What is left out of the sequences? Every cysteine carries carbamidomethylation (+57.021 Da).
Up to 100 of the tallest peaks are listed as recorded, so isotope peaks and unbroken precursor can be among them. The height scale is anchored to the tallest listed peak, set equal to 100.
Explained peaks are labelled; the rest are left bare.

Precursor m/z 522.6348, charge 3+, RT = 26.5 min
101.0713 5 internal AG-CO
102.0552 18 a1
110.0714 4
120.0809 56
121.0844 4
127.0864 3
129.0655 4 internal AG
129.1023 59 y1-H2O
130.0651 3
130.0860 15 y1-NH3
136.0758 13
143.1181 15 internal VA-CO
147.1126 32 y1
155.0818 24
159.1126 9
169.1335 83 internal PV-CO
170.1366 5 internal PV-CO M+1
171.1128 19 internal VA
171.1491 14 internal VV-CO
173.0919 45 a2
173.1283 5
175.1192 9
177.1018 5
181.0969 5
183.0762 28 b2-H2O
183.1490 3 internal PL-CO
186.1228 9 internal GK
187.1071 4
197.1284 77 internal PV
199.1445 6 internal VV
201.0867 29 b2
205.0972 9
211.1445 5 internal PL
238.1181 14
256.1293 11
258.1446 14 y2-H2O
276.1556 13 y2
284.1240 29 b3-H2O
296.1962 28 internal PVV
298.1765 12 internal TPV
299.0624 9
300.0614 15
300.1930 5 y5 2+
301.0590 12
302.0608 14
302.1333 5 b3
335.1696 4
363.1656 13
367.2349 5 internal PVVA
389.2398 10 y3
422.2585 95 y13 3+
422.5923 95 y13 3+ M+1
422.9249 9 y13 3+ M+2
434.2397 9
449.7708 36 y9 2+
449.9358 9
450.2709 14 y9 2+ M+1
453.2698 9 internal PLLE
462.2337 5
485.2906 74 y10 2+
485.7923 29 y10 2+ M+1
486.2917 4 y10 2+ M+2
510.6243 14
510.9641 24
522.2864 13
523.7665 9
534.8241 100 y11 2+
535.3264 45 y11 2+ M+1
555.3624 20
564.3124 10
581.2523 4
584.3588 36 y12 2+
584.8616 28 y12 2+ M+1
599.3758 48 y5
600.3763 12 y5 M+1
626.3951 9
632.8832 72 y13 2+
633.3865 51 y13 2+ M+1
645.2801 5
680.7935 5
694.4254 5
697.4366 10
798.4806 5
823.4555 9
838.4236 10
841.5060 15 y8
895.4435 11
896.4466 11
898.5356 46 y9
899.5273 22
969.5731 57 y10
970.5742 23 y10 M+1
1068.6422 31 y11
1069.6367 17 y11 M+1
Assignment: EATPVVAGGGKPLLEK
Conf.: 99%
Also possible: none
Modifications: none
Error: +0.1 ppm
Order not fixed by the main ion series: E1-A2, G9-K11, P12-L13

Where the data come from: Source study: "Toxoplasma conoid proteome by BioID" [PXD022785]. The sample derives from Toxoplasma gondii RH. Sample details: strain: RH Δku80 TATi; material: tachyzoites; treatment: biotin; dose: 150 µM; time: 24 h; medium: ED1 medium in human foreskin fibroblasts; extract: streptavidin pulldown. Digested with trypsin. Mass spectrometer: Q Exactive.